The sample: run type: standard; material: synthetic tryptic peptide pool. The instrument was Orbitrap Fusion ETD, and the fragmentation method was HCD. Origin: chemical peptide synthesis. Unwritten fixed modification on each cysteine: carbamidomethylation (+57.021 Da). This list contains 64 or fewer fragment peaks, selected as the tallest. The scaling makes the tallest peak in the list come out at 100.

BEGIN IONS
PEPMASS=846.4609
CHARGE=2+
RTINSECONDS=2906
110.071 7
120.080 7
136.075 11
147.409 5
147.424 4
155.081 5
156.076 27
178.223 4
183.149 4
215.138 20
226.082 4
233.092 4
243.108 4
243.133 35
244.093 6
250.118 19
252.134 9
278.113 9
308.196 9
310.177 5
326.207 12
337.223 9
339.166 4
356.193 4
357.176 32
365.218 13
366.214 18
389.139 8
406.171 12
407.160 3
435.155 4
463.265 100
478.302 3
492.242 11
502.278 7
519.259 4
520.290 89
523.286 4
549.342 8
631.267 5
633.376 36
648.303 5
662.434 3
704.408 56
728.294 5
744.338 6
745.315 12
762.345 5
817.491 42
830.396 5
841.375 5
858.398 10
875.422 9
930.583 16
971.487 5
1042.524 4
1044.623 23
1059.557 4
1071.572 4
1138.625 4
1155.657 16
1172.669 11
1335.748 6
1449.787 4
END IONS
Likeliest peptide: LENYQNLLALGPPLH
Probability correct: 99%
Modified residues: none
Formula: C78H122N20O22
Calculated monoisotopic mass: 1690.9043 Da
Mass error: +1.8 ppm
Bonds covered: 11 of 14
Peptide ends: one end was not made by the enzyme
Stretches of unproven order: L1-E2, Y4-Q5, P13-L14
Identified fragments: {"156.08": "y1", "366.21": "y3", "463.27": "y4", "520.29": "y5", "633.38": "y6", "704.41": "y7", "817.49": "y8", "930.58": "y9", "1044.62": "y10", "1335.75": "y12", "1449.79": "y13", "243.13": "b2", "357.18": "b3", "648.30": "b5", "762.35": "b6", "875.42": "b7", "1059.56": "b9", "1155.66": "y11-NH3", "339.17": "b3-H2O", "631.27": "b5-NH3", "744.34": "b6-H2O", "745.32": "b6-NH3", "858.40": "b7-NH3", "971.49": "b8-NH3", "1042.52": "b9-NH3", "215.14": "a2", "155.08": "int(GP)", "226.08": "int(EN-H2O)", "243.11": "int(QN)", "244.09": "int(EN)", "250.12": "int(NY-CO)", "252.13": "int(GPP)", "278.11": "int(NY)", "308.20": "int(PPL)", "356.19": "int(QNL)", "365.22": "int(LGPP)", "406.17": "int(NYQ)", "407.16": "int(ENY)", "519.26": "int(YQNL)", "110.07": "Imm-H", "136.08": "Imm-Y"}